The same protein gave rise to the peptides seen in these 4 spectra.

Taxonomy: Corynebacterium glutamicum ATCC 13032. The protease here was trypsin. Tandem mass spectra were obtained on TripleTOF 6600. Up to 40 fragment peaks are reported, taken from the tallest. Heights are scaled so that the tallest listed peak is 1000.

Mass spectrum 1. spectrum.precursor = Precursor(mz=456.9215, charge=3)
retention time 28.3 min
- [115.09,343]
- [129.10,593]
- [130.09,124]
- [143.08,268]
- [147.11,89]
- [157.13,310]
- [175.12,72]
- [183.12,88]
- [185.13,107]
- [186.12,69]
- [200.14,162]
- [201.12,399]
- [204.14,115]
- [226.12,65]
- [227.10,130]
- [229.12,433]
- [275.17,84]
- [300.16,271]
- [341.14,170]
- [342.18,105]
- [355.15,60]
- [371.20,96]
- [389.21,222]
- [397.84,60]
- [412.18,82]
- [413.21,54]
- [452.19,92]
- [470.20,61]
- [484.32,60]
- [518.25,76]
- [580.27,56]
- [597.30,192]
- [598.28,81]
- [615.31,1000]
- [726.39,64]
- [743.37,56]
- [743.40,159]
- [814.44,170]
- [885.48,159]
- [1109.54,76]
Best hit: AALDLAAKPENAGK
Match confidence: 99%
Labelled peaks:
615.31  y6+
129.10  y1-H2O+
229.12  internal LD
201.12  internal LD-CO
115.09  a2+
157.13  internal AL-CO
300.16  internal ALD
143.08  b2+
389.21  y4+
597.30  y6-H2O+
814.44  y8+
341.14  internal PEN
200.14  internal AK
743.40  y7+
885.48  y9+
227.10  internal PE
204.14  y2+
185.13  internal AL
371.20  b4+
147.11  y1+
275.17  y3+
412.18  internal PENA
598.28  y6-NH3+
186.12  y2-H2O+
726.39  y7-NH3+

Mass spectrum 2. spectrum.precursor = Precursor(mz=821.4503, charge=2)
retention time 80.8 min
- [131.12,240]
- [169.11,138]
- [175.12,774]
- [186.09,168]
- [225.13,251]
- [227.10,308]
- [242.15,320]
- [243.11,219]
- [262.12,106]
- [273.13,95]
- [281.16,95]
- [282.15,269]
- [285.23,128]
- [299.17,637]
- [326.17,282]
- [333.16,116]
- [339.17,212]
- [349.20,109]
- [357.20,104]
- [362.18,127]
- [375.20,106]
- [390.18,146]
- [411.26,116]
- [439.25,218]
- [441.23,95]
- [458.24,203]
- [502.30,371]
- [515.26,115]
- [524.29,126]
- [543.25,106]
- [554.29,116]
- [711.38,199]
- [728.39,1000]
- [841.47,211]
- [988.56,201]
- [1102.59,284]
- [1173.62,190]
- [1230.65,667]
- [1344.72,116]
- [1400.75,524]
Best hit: IQGIGANFIPEVLDR
Match confidence: 99%
Labelled peaks:
728.39  y6+
175.12  y1+
1230.65  y11+
299.17  b3+
1400.75  y13+
502.30  y4+
242.15  b2+
227.10  internal PE
1102.59  y9+
326.17  internal PEV
282.15  b3-NH3+
225.13  b2-NH3+
243.11  internal GAN
841.47  y7+
988.56  y8+
711.38  y6-NH3+
1173.62  y10+
186.09  internal QG
390.18  internal GANF
281.16  b3-H2O+

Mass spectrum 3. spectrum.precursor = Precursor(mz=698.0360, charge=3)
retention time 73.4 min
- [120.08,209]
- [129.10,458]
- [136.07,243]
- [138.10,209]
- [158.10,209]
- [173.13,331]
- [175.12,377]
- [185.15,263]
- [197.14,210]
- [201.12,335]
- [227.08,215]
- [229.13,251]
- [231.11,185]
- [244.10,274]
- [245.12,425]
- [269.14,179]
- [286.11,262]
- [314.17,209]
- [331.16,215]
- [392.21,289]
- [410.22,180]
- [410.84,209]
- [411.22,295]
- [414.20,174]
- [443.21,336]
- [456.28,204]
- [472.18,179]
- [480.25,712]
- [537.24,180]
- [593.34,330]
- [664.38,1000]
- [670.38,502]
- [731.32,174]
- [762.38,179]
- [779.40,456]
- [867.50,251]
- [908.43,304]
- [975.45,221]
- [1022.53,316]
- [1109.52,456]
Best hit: KVLDDVLTVSNEDAIAFSR
Match confidence: 99%
Labelled peaks:
664.38  y6+
480.25  y4+
670.38  b6+
779.40  y7+
1109.52  y10+
175.12  y1+
443.21  internal VLDD
201.12  internal TV
593.34  y5+
908.43  y8+
867.50  b8-NH3+
120.08  immonium F
456.28  b4+
762.38  y7-NH3+

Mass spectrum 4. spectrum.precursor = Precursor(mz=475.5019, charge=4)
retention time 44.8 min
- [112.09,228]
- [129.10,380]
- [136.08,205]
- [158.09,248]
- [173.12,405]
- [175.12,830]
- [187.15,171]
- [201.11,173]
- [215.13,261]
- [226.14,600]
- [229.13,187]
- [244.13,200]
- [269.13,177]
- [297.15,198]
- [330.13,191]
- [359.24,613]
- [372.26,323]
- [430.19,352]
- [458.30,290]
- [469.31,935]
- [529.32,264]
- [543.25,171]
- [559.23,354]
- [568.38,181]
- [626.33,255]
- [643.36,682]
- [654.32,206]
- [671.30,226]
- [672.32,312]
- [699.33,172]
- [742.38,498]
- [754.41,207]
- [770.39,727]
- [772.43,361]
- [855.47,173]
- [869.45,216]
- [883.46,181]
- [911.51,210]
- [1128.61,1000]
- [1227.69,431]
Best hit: DKADEIVAERENAVLAR
Match confidence: 99%
Labelled peaks:
1128.61  y10+
175.12  y1+
359.24  y3+
1227.69  y11+
772.43  y7+
559.23  b5+
430.19  b4+
672.32  b6+
458.30  y4+
158.09  y1-NH3+
112.09  immonium R-NH3
911.51  y8-NH3+
754.41  y7-H2O+
654.32  b6-H2O+
244.13  b2+
229.13  y2-NH3+

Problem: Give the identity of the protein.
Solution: Cysteine synthase (Cgl2562, Q8NML1).

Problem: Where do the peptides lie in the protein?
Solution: DKADEIVAERENAVLAR (125-141), IQGIGANFIPEVLDR (218-232), KVLDDVLTVSNEDAIAFSR (233-251), AALDLAAKPENAGK (271-284).

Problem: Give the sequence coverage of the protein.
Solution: 65 of the 308 residues, or 21%.